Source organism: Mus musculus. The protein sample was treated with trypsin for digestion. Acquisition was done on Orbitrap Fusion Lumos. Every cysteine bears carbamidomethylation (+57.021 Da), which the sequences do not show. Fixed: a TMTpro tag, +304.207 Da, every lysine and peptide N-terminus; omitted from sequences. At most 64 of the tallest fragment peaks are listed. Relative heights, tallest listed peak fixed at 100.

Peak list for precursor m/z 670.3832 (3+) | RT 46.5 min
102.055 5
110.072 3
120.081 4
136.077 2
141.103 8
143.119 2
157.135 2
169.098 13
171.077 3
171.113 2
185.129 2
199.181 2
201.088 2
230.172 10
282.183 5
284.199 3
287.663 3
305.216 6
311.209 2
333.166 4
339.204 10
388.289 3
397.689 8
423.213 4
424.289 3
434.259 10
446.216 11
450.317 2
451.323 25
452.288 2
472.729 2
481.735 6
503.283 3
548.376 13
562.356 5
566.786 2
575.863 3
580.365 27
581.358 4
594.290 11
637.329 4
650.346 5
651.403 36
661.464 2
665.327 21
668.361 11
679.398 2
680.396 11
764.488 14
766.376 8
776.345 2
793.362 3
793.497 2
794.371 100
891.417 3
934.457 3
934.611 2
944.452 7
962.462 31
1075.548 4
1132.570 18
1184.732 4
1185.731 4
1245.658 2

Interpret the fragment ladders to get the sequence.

At charge 3+, a precursor m/z of 670.3832 gives a neutral mass of 2008.128 Da.

Reading from the C-terminal end, the y series starts at water plus a proton (19.018):
y1 451.323: +432.305 = K(+304.21)
y2 580.365: +129.042 = E
y3 651.403: +71.038 = A
y4 764.488: +113.085 = L/I
Delta mass, final y ion to intact peptide (MH+): 1244.65 = residues not identified by this step

b ladder, starting at 1.007 for a proton, read from the N-terminus:
b1 434.259: +433.252 = E with the terminal +304.21
b2 594.290: +160.031 = C(+57.02)
b3 665.327: +71.037 = A
b4 794.371: +129.044 = E
b5 891.417: +97.046 = P
b6 962.462: +71.045 = A
b7 1075.548: +113.086 = L/I
b8 1132.570: +57.022 = G
b9 1245.658: +113.088 = L/I

Spectrum assigned to ECAEPALGLLAEK (calc. 2008.116 Da). The mass differences alone cannot distinguish L from I.

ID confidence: very strong
Ions assigned: y1 at 451.323, y2 at 580.365, y3 at 651.403, y4 at 764.488, b1 at 434.259, b2 at 594.290, b3 at 665.327, b4 at 794.371, b5 at 891.417, b6 at 962.462, b7 at 1075.548, b8 at 1132.570, b9 at 1245.658, y2-H2O at 562.356, b6-H2O at 944.452, a3 at 637.329, a4 at 766.376, int. PA-CO at 141.103, int. LG-CO at 143.119, int. AL-CO at 157.135, int. PA at 169.098, int. LG at 171.113, int. AL at 185.129, int. AE at 201.088, int. PAL at 282.183, int. LGL at 284.199, int. PALG at 339.204, int. PALGL at 452.288, Imm-E at 102.055, whole tag at 305.216